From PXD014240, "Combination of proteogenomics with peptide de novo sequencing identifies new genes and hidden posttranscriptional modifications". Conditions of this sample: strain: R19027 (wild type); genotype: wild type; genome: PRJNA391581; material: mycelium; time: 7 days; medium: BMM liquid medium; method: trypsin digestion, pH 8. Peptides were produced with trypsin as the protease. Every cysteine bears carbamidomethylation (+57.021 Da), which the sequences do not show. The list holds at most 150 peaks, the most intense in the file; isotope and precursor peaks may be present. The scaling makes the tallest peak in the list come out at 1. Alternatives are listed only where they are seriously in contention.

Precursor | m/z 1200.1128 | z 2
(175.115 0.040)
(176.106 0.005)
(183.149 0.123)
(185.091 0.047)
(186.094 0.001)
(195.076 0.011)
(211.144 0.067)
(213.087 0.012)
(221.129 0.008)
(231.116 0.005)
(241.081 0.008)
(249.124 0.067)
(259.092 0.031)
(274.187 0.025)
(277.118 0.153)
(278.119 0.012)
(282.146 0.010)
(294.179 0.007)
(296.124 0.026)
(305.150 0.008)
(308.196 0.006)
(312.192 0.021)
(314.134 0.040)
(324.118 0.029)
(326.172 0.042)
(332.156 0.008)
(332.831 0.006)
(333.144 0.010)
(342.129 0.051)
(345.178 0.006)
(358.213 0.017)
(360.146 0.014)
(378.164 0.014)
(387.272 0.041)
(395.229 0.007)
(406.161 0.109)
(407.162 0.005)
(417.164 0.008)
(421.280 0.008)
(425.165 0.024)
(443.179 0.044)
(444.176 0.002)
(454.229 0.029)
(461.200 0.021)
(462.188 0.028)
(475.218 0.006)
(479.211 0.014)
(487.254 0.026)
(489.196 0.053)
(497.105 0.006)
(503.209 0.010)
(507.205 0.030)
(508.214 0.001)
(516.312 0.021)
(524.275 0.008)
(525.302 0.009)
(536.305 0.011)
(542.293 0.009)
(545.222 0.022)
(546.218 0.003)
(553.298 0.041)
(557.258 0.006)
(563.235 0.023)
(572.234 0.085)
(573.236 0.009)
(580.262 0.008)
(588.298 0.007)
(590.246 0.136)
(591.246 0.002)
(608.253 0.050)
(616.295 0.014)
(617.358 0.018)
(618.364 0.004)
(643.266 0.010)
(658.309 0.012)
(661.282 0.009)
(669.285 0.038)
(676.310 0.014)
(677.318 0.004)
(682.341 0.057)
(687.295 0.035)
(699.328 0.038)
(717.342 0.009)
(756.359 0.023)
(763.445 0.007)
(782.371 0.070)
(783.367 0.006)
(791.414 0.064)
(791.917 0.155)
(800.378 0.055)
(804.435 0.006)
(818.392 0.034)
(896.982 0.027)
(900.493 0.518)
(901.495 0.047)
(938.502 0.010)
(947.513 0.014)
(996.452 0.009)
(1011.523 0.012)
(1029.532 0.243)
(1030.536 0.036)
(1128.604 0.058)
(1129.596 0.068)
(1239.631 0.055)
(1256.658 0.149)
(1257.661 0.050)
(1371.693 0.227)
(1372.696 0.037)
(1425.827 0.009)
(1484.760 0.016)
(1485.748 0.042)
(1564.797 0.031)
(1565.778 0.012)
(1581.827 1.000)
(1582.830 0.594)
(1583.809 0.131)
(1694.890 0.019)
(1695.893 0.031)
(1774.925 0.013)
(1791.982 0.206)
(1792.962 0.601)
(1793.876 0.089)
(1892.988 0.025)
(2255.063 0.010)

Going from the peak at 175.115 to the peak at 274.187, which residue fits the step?
The distance between the peaks is 99.072, which fits the residue mass of valine (V), 99.068.

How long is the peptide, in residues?
The peptide is 20 residues long.

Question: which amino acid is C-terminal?
Arginine, R.

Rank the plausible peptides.
FEETTPIPIDQVEPWTEIVR (prob. 0.99)

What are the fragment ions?
1581.827 y13 | 1582.830 y13 isotope | 900.493 y7 | 1029.532 y8 | 1371.693 y11 | 1791.982 y15 | 277.118 b2 | 1256.658 y10 | 590.246 b5-18 | 183.149 int(PI-28) | 406.161 b3 | 211.144 int(PI) | 249.124 a2 | 791.414 y13^2+ | 1128.604 y9 | 682.341 int(PIDQVE) | 800.378 b7-18 | 1239.631 y10-17 | 489.196 b4-18 | 608.253 b5 | 1257.661 y10 isotope | 901.495 y7 isotope | 326.172 int(PID) | 553.298 int(PIDQV) | 387.272 y3 | 175.115 y1 | 1372.696 y11 isotope | 1030.536 y8 isotope | 687.295 b6-18 | 818.392 b7 | 1695.893 y14 isotope | 259.092 int(EE) | 1564.797 y13-17 | 507.205 b4 | 454.229 int(PIDQ) | 1892.988 y16 | 274.187 y2 | 516.312 y4 | 312.192 int(TPI) | 1694.890 y14 | 617.358 y5 | 1484.760 y12 | 479.211 a4 | 378.164 a3 | 1774.925 y15-17 | 1011.523 y8-18 | 278.119 b2 isotope | 536.305 int(PIPID) | 938.502 y16-17^2+ | 241.081 int(EE-18) | 421.280 int(PIPI) | 580.262 a5 | 294.179 int(TPI-18) | 308.196 int(PIP) | 407.162 b3 isotope | 618.364 y5 isotope | 591.246 b5-18 isotope

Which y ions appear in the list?
y1, y2, y3, y4, y5, y7, y8, y9, y10, y11, y12, y13, y14, y15 and y16.

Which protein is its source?
Glutamate synthase [NADH] (SMACR_02431, A0A8S8ZNE8), residues 916 to 935.